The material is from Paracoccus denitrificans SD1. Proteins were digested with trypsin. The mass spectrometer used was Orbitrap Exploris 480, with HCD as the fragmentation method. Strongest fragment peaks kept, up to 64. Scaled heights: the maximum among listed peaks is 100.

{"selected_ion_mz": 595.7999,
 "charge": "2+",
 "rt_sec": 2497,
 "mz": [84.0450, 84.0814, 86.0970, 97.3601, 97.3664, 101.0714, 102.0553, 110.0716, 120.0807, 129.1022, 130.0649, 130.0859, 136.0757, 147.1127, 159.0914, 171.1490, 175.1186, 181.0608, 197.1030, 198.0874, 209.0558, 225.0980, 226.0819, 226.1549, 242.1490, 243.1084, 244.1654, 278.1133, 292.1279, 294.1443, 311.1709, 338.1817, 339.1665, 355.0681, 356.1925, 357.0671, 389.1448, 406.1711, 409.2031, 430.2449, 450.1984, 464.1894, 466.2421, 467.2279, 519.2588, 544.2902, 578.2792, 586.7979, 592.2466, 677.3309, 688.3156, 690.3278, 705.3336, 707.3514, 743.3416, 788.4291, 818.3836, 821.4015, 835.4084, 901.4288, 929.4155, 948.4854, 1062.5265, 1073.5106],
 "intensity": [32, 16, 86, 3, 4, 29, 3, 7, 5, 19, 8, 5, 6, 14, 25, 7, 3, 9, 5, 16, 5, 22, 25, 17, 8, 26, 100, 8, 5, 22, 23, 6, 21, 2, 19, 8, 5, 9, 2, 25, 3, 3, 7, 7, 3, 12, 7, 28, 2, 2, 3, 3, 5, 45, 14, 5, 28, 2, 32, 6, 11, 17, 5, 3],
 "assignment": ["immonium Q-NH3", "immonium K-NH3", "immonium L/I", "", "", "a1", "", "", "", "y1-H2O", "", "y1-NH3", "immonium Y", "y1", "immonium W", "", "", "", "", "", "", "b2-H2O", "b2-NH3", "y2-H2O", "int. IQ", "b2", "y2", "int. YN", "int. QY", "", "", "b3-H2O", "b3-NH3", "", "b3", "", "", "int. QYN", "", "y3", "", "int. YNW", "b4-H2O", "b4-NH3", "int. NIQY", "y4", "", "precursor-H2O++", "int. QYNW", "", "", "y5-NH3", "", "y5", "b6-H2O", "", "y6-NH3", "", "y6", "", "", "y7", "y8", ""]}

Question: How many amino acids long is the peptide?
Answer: Number of residues: 9.

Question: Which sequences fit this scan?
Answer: QNIQYNWPK (confidence 0.99)

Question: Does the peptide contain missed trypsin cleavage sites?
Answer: Zero missed sites.

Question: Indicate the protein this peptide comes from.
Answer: Nitrite/sulfite reductase, hemoprotein beta-component, ferrodoxin domain protein (Pden_0655, A1AZS3), residues 89 to 97.

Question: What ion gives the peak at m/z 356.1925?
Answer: m/z 356.1925 is identified as b3, representing the first 3 residues (QNI), charge 1+.